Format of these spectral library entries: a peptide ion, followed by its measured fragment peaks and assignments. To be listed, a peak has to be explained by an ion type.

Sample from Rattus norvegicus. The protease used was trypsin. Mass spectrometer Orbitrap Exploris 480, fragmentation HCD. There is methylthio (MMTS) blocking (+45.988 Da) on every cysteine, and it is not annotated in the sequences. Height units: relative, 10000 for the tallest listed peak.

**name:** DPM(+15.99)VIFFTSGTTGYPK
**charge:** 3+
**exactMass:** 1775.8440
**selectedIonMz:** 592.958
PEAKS
120.081 10000 <Imm-F>
129.102 1085 <y1-H2O>
136.076 2013 <Imm-Y>
147.112 1014 <y1>
244.165 3274 <y2>
459.189 1440 <b4>
572.275 1593 <b5>
719.339 2008 <b6>
723.358 1522 <y7>
810.397 1656 <y8>
911.441 850 <y9>
Match confidence: 99%